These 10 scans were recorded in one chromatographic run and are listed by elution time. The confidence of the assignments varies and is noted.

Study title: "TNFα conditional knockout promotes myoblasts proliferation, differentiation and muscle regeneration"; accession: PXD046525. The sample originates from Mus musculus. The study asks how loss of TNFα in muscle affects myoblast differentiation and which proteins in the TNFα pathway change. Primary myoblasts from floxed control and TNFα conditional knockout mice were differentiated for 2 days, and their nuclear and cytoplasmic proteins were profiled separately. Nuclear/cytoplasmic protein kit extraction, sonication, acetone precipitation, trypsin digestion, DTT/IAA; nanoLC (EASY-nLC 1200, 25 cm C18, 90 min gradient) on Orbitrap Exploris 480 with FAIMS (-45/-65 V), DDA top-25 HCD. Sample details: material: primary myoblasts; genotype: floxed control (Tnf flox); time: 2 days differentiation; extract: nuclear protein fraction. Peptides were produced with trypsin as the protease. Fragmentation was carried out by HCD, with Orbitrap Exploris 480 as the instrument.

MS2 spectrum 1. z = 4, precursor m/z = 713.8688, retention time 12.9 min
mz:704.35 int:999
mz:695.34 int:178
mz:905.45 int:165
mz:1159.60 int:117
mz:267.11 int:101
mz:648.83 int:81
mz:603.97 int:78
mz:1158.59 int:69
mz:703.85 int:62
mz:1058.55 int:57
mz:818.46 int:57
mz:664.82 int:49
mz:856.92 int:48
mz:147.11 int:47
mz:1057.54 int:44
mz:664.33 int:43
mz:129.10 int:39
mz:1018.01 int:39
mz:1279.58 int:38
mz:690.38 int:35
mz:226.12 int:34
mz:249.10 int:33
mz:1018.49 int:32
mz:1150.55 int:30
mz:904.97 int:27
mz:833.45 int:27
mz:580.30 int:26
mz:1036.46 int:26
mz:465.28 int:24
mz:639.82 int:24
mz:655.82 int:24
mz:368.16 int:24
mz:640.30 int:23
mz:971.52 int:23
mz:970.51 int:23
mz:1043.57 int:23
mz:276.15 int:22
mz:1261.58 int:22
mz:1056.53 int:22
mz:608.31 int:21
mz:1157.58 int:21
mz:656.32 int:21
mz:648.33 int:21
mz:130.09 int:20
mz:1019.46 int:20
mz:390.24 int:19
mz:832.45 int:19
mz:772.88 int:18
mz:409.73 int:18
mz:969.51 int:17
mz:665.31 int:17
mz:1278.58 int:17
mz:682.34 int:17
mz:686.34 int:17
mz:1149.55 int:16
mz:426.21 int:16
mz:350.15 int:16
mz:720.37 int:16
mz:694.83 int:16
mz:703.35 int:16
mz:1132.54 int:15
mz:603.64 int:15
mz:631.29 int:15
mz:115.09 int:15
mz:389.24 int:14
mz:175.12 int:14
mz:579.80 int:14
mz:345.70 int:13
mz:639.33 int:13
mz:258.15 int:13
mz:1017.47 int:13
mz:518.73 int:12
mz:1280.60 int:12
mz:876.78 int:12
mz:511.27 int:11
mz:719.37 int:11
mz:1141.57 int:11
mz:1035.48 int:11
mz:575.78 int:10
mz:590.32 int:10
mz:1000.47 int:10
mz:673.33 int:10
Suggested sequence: KPPAAPQQPQPPAPHPPQHPQN(+0.98)QAHR
Estimated confidence: 85%
Alternatives: other (confidence 15%)
Theoretical neutral mass: 2851.4379 Da; Error: +2.9 ppm
Labelled peaks:
905.45 y16 2+
603.97 y16 3+
818.46 b8
856.92 y15 2+
1018.01 y18 2+
465.28 b5
655.82 y11 2+
1043.57 b10
772.88 y13 2+
409.73 b8 2+
426.21 y7 2+
175.12 y1
345.70 b7 2+
511.27 y4

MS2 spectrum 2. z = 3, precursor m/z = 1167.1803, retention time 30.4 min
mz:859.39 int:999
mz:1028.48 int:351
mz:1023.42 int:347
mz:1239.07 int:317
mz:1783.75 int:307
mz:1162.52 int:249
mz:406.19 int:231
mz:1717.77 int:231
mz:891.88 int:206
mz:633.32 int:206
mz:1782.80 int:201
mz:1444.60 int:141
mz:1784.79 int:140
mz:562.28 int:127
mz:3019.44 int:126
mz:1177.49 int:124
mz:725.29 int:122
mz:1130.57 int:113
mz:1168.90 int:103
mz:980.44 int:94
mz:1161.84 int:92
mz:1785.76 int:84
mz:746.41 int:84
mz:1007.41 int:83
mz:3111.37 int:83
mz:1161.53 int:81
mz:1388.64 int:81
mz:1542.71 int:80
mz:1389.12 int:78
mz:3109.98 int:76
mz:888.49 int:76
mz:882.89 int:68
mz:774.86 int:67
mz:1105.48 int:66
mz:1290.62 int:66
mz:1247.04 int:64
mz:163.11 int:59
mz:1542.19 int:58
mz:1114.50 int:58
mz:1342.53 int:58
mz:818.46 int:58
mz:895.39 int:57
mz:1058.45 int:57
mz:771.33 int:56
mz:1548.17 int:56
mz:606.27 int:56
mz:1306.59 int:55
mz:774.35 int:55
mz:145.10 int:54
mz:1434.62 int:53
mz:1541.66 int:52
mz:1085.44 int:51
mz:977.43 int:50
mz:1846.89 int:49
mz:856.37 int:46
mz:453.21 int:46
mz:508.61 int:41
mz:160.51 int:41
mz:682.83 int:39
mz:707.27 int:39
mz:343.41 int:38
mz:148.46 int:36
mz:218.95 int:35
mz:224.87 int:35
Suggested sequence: unidentified

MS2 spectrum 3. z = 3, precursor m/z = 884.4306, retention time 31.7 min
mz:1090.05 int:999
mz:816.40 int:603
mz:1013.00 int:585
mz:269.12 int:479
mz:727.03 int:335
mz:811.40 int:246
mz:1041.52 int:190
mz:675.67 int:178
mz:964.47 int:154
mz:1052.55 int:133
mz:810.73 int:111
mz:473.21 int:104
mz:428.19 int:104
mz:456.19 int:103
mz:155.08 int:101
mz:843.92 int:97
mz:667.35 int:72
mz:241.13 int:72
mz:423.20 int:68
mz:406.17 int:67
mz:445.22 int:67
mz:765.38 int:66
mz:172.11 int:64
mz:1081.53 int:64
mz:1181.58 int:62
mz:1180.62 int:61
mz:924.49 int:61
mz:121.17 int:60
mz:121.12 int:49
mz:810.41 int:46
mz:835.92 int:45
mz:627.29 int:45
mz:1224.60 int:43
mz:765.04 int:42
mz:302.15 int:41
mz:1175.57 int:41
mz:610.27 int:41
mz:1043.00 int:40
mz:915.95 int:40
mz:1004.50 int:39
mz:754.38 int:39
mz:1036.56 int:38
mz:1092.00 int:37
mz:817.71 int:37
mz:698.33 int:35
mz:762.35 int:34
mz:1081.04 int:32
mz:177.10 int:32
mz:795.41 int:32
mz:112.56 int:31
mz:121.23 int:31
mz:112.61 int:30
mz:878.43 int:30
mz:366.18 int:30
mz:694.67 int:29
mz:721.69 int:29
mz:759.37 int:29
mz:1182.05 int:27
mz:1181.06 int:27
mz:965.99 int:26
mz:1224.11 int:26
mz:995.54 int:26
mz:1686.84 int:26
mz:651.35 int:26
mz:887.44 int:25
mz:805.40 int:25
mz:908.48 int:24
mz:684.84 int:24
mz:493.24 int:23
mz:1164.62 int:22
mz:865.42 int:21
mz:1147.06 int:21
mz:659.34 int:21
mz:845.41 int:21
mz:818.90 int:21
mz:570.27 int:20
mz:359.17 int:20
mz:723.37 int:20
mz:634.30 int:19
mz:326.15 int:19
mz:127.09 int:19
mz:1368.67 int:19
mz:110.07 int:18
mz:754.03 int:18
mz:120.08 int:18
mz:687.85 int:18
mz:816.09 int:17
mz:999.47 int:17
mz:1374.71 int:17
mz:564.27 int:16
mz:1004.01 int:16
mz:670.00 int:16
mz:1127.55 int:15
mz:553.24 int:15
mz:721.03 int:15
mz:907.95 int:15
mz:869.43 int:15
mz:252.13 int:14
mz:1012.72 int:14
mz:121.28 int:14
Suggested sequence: GFPGNPGPPGSP(+15.99)GAAGHQGAIGSP(+15.99)GPAGPR
Estimated confidence: 60%
Alternatives: other (confidence 40%)
Labelled peaks:
1090.05 y25 2+
816.40 y28 3+
1013.00 y23 2+
269.12 internal PGN
811.40 y9
1041.52 y24 2+
964.47 y22 2+
1052.55 y12
473.21 b5
456.19 b5-NH3
155.08 internal PG
843.92 y19 2+
667.35 y7
423.20 internal PGNPG
445.22 a5
1081.53 y25-NH3 2+
1180.62 y13
924.49 y10
627.29 b7
1224.60 y28 2+ iso1
302.15 b3
1175.57 y27 2+
610.27 b7-NH3
915.95 y21 2+
1004.50 y23-NH3 2+
754.38 y8
1081.04 y25-H2O 2+
177.10 a2
878.43 b10
1182.05 b28-NH3 2+
1224.11 y28 2+
995.54 y11
1686.84 y19
887.44 y20 2+
493.24 internal PGPPGS
865.42 y29 3+
1147.06 y26 2+
659.34 y14 2+
570.27 b6
359.17 b4
723.37 y16 2+
326.15 internal GNPG
127.09 internal PG-CO
110.07 imm H
120.08 imm F
687.85 y15 2+
1374.71 y15
1004.01 y23-H2O 2+
553.24 b6-NH3
252.13 internal PGP

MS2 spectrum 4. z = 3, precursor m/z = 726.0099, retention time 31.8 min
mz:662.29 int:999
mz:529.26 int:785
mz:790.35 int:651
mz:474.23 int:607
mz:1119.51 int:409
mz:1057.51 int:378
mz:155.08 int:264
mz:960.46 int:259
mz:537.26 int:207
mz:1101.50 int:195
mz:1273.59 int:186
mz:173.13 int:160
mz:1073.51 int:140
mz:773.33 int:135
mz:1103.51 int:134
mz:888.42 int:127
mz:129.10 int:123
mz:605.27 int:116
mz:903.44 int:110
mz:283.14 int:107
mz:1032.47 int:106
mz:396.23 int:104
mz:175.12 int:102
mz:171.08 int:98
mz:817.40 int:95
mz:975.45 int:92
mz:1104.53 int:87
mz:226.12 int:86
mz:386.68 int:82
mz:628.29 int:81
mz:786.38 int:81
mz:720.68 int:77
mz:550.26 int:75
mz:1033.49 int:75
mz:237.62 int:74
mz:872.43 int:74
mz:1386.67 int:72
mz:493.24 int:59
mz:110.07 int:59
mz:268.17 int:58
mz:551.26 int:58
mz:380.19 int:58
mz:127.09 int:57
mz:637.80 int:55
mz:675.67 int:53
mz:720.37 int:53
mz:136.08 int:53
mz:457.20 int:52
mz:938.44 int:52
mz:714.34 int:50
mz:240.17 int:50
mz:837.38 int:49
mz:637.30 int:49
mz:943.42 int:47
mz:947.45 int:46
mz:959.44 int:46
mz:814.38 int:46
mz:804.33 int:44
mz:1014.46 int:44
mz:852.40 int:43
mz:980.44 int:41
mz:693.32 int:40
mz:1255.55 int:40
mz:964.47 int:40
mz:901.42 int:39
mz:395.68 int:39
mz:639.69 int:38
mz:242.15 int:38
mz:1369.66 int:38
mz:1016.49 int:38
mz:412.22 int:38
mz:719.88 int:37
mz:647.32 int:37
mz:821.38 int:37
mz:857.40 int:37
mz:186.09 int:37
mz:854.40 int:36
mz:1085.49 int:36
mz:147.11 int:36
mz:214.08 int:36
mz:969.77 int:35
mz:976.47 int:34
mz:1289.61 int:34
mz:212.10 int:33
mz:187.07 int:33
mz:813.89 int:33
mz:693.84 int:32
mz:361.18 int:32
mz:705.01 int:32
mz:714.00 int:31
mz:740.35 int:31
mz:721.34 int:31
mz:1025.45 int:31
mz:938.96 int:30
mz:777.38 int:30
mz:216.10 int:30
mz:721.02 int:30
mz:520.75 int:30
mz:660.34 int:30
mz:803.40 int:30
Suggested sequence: GPAGPP(+15.99)GPP(+15.99)GASGSPGLQGMP(+15.99)GER
Estimated confidence: 70%
Alternatives: other (confidence 30%)
Labelled peaks:
662.29 y6
529.26 y10 2+
790.35 y7
474.23 y4
1119.51 b14
1057.51 y10
155.08 b2
960.46 y9
1101.50 b14-H2O
1273.59 b16
773.33 y7-NH3
888.42 b11
605.27 y5
903.44 y8
283.14 b4
1032.47 b13
175.12 y1
171.08 internal P(+15.99)G
817.40 b10
975.45 b12
226.12 b3
386.68 y7-H2O 2+
550.26 b7
237.62 y4 2+
1386.67 b17
493.24 b6
268.17 internal PGL
380.19 b5
127.09 a2
457.20 y4-NH3
938.44 y20-H2O 2+
943.42 y9-NH3
947.45 y20 2+
814.38 y17 2+ iso1
1014.46 b13-H2O
395.68 y7 2+
242.15 internal LQ
647.32 b8
186.09 internal QG
187.07 internal GE
813.89 y17 2+
361.18 y3
216.10 internal GAS
520.75 y10-NH3 2+

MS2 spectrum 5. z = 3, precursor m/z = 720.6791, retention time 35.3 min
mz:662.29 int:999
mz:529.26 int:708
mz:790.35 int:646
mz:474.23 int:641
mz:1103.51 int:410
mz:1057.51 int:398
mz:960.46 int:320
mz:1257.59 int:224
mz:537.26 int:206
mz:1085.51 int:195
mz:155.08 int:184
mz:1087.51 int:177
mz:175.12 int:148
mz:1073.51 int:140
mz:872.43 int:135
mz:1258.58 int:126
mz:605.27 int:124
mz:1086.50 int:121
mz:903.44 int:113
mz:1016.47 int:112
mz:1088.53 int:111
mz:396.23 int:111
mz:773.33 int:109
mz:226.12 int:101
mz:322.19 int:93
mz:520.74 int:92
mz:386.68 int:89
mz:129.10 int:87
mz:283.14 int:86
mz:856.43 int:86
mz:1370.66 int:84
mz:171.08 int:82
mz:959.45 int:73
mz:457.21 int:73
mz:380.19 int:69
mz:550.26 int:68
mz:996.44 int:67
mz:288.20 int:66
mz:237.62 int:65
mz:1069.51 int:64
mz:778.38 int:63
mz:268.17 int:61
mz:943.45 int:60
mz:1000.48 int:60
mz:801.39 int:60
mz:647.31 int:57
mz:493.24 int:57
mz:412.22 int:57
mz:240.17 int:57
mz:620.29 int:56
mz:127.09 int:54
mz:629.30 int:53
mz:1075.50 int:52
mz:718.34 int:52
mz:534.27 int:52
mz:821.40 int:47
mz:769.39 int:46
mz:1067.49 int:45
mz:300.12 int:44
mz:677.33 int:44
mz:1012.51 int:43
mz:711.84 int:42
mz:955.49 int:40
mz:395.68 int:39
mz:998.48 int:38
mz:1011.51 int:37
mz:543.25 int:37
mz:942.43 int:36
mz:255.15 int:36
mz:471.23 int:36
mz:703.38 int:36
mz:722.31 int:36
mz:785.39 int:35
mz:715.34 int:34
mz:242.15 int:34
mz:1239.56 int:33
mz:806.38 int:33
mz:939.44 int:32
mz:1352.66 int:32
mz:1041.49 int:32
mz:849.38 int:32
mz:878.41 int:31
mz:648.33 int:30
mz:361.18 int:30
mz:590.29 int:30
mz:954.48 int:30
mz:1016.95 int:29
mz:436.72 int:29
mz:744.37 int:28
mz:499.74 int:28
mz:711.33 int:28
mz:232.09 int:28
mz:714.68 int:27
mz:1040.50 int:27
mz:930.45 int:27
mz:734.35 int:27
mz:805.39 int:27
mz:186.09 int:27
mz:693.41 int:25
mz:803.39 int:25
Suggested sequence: GPAGPP(+15.99)GPPGASGSPGLQGMP(+15.99)GER
Estimated confidence: 75%
Alternatives: GPAGPPGPP(+15.99)GASGSPGLQGMP(+15.99)GER (confidence 10%); other (confidence 15%)
Labelled peaks (best match):
662.29 y6
529.26 y10 2+
790.35 y7
474.23 y4
1103.51 b14
1057.51 y10
960.46 y9
1257.59 b16
1085.51 b14-H2O
155.08 b2
175.12 y1
872.43 b11
605.27 y5
903.44 y8
1016.47 b13
396.23 internal PGLQ
773.33 y7-NH3
226.12 b3
520.74 y10-NH3 2+
386.68 y7-H2O 2+
283.14 b4
1370.66 b17
171.08 internal P(+15.99)G
959.45 b12
457.21 y4-NH3
380.19 b5
550.26 b7
237.62 y4 2+
268.17 internal PGL
801.39 b10
493.24 b6
127.09 a2
629.30 b8-H2O
300.12 internal P(+15.99)GE
395.68 y7 2+
998.48 b13-H2O
255.15 a4
242.15 internal LQ
1239.56 b16-H2O
939.44 y20 2+
1352.66 b17-H2O
361.18 y3
744.37 b9
232.09 internal SGS
714.68 prec-H2O 3+
1040.50 y10-NH3
930.45 y20-H2O 2+
186.09 internal QG

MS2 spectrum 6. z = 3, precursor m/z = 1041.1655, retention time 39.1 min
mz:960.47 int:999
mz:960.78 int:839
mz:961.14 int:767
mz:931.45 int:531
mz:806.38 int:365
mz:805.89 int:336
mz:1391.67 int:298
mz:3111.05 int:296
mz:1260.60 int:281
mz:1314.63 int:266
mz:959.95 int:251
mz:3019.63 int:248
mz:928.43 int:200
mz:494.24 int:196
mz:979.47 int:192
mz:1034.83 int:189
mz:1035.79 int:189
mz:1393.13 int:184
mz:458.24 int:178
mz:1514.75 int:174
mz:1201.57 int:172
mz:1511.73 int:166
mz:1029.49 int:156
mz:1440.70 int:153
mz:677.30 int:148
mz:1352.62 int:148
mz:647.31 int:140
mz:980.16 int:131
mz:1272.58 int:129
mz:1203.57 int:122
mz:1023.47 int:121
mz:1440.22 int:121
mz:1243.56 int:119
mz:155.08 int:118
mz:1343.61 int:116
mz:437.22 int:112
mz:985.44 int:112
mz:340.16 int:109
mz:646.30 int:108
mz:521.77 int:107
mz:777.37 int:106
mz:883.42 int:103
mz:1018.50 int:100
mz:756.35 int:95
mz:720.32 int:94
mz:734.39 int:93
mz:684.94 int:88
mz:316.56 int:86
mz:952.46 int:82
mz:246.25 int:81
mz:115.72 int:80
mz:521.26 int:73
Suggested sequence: GGAGPPGPEGGKGP(+15.99)AGPPGPP(+15.99)GASGSPGLQGMPGER
Estimated confidence: 30%
Alternatives: other (confidence 70%)
Labelled peaks:
960.47 b24-NH3 2+
931.45 y20 2+
806.38 y17 2+ iso1
805.89 y17 2+
1391.67 y31 2+
1260.60 b16
1314.63 y29 2+
959.95 y21 2+
494.24 b7
979.47 y33 3+
458.24 y4
1201.57 y27 2+
1511.73 b19
1272.58 y13
1203.57 b15
1440.22 y32 2+
1243.56 b16-NH3
155.08 internal GP
1343.61 y14
437.22 b6
340.16 b5
646.30 y6
756.35 b19 2+
720.32 b9
521.26 y10 2+

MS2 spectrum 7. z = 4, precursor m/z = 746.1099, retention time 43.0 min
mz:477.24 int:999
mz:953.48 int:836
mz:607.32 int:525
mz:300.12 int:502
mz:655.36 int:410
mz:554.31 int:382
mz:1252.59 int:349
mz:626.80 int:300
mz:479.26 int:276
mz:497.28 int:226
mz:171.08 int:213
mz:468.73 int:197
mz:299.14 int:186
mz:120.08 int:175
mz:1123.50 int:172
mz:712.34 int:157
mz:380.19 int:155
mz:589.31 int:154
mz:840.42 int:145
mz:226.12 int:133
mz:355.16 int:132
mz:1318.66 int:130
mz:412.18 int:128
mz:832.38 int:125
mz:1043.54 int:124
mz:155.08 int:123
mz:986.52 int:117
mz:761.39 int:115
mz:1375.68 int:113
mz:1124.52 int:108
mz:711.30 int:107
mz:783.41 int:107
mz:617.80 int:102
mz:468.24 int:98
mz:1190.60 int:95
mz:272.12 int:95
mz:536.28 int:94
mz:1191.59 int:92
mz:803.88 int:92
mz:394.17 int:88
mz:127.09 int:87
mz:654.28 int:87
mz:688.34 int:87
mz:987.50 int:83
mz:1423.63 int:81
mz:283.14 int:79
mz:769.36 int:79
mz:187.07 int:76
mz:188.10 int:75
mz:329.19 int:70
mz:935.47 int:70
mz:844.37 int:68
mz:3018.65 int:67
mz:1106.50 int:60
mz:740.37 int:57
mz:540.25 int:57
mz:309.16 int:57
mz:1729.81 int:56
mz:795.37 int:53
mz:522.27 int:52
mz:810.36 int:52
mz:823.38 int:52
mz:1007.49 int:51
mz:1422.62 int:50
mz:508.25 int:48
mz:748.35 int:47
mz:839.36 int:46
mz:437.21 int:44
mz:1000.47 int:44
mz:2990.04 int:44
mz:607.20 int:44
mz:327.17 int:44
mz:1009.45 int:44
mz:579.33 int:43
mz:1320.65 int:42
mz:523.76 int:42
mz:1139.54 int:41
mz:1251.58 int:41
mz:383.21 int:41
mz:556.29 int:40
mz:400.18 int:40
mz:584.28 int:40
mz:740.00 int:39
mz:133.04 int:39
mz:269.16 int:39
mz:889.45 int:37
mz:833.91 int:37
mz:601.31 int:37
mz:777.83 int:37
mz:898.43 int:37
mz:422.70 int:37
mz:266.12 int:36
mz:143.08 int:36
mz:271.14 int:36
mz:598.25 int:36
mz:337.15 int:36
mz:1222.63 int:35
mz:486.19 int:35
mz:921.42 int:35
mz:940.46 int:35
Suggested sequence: GPPGAVGAPGPQGFQGPAGEP(+15.99)GEP(+15.99)GQTGPAGPR
Estimated confidence: 75%
Alternatives: other (confidence 25%)
Labelled peaks:
477.24 y10 2+
953.48 y10
607.32 b8
300.12 internal GEP(+15.99)
655.36 y7
554.31 y6
1252.59 y13
626.80 y13 2+
479.26 b6
497.28 y5
171.08 internal P(+15.99)G
468.73 y10-NH3 2+
299.14 internal P(+15.99)GQ
120.08 imm F
380.19 b5
589.31 b8-H2O
840.42 y9
226.12 internal PQ
355.16 internal PAGE
1318.66 b15
832.38 y18 2+
1043.54 b13
155.08 b2
986.52 b12
761.39 b10
1375.68 b16
783.41 y8
617.80 y13-H2O 2+
468.24 y10-H2O 2+
1190.60 b14
536.28 b7
803.88 y17 2+
127.09 a2
283.14 internal GPQ
187.07 internal GE
329.19 y3
935.47 y10-H2O
309.16 b4
1729.81 b20
795.37 y17-NH3 2+
823.38 y18-H2O 2+
437.21 internal PGPQG
327.17 internal TGPA
579.33 a8
1139.54 y12
383.21 y4-NH3
584.28 internal PGPQGF
143.08 internal P(+15.99)G-CO

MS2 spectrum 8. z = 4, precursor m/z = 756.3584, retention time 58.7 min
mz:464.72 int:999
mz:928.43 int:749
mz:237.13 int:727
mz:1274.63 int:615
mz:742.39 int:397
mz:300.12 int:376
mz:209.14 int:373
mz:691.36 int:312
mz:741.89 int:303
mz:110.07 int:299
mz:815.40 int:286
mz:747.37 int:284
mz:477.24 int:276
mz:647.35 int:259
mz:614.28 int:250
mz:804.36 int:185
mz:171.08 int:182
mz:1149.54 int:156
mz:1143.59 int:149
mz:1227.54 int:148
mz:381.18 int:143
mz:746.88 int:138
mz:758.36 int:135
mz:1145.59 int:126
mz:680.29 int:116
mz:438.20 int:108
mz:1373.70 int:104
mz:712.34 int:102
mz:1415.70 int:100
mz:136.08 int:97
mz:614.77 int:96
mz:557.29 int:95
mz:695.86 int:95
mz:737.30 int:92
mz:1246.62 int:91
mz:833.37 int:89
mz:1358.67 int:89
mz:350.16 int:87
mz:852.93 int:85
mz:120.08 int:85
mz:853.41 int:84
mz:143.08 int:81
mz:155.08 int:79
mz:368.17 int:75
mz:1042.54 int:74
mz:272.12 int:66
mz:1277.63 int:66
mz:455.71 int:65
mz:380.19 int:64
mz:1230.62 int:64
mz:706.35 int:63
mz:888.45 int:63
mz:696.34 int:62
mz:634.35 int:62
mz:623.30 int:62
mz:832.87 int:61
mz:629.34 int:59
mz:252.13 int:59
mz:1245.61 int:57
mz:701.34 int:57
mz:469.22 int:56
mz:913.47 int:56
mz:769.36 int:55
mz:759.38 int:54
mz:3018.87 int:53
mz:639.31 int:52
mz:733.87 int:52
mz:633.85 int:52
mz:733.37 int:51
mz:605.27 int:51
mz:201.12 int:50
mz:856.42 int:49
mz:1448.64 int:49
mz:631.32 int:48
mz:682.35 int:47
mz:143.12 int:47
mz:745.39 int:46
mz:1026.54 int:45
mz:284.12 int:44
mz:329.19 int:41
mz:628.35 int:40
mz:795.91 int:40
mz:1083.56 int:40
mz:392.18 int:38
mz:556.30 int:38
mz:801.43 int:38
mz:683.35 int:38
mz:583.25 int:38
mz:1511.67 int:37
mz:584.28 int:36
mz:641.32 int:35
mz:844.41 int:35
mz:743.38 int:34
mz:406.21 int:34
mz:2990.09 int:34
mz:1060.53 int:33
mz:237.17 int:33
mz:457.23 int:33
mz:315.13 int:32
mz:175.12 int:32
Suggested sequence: GLPGPPGAPGPQGFQGPPGEP(+15.99)GEP(+15.99)GGSGPMGPR
Estimated confidence: 40%
Alternatives: other (confidence 60%)
Labelled peaks:
464.72 y10 2+
928.43 y10
300.12 internal GEP(+15.99)
815.40 y9
477.24 internal PGPPGA
647.35 b8
614.28 y13 2+
804.36 y17 2+
1227.54 y13
381.18 internal PPGE
758.36 y8
1415.70 b16
557.29 y5
833.37 y18 2+ iso1
1358.67 b15
120.08 imm F
455.71 y10-H2O 2+
380.19 internal PGPQ
1230.62 b14
832.87 y18 2+
629.34 b8-H2O
252.13 internal PGP
701.34 y7
605.27 y13-H2O 2+
143.12 a2
1026.54 b12
284.12 internal PGE
329.19 y3
1083.56 b13
801.43 b10
406.21 internal PGPPG
315.13 internal P(+15.99)GGS
175.12 y1

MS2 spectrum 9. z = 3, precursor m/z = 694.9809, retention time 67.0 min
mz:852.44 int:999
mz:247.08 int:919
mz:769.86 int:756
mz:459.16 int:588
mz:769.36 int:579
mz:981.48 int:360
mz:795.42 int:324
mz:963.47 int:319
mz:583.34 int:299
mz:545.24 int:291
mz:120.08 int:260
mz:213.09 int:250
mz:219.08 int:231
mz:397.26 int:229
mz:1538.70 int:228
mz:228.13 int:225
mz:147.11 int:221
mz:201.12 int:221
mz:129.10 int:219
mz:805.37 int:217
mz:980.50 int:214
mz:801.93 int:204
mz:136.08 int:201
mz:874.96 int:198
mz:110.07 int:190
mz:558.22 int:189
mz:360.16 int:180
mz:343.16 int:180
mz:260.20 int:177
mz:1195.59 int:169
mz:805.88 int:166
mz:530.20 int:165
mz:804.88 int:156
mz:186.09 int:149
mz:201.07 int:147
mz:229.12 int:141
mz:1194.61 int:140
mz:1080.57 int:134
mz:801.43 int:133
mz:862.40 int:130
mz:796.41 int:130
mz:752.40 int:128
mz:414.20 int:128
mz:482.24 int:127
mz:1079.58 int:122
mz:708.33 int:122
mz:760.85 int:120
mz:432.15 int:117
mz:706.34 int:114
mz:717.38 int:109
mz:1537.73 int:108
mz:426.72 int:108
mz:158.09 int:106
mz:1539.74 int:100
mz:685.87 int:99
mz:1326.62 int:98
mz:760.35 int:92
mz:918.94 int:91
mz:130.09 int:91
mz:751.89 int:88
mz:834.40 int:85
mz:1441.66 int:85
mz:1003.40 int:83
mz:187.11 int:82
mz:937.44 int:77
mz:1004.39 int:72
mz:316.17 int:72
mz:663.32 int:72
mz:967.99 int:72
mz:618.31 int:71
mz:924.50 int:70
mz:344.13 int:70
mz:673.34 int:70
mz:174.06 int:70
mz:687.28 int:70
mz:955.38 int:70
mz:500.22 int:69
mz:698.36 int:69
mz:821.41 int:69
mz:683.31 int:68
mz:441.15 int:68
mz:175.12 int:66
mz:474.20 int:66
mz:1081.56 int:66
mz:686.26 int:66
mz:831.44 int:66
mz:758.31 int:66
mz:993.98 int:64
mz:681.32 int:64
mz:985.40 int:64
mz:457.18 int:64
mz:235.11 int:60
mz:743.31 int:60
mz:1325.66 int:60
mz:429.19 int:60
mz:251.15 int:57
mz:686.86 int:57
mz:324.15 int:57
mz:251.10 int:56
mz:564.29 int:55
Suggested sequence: no confident match

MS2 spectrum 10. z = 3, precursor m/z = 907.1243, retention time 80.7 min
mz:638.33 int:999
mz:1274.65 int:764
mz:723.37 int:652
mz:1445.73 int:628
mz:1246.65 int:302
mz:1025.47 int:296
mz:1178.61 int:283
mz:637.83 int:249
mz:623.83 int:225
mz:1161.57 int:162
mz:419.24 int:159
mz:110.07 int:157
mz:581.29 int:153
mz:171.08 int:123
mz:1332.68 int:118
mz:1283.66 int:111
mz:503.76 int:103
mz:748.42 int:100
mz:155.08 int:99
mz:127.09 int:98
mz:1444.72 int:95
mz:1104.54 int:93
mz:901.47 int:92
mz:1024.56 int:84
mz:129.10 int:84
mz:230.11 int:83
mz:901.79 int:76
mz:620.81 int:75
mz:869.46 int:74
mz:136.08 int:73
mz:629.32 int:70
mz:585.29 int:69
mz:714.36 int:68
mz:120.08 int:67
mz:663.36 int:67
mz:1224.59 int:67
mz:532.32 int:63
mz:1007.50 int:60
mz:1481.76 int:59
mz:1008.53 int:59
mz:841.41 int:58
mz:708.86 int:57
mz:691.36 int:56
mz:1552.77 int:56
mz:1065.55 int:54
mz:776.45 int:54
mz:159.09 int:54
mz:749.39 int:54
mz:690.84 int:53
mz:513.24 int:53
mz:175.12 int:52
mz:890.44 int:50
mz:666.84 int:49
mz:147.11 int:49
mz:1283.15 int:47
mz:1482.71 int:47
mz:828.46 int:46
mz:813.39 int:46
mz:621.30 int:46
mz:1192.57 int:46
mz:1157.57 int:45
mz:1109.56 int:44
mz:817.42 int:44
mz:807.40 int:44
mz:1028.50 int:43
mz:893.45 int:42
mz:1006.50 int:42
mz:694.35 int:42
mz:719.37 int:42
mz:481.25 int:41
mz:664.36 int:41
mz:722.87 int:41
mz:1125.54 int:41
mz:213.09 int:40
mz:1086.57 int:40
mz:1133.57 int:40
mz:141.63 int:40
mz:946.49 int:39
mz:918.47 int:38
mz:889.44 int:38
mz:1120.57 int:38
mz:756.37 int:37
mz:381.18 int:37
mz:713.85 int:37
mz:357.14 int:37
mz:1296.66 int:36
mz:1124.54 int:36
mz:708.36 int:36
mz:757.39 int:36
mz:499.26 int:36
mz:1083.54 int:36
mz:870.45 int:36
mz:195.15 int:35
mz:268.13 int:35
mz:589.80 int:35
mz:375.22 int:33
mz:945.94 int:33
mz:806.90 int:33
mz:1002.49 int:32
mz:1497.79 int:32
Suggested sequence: GPP(+15.99)GRPGLP(+15.99)GADGLP(+15.99)GPP(+15.99)GTMLMLPFR
Estimated confidence: 35%
Alternatives: other (confidence 65%)
Labelled peaks:
638.33 y11 2+
1274.65 b14
723.37 y13 2+
1445.73 y13
1246.65 a14
1178.61 y10
637.83 b14 2+
1161.57 b13
419.24 y3
581.29 b13 2+
171.08 internal P(+15.99)G
1332.68 y12
1283.66 y25 2+ iso1
748.42 b8
155.08 b2
127.09 a2
1444.72 b16
1104.54 b12
901.47 y17 2+
629.32 b14-NH3 2+
120.08 imm F
663.36 y5
532.32 y4
1008.53 y8
1065.55 y9
776.45 y6
175.12 y1
666.84 y12 2+
1283.15 y25 2+
694.35 b15 2+
481.25 b5
722.87 b16 2+
1133.57 a13
918.47 b10
713.85 b16-H2O 2+
357.14 internal P(+15.99)GAD
268.13 b3
589.80 y10 2+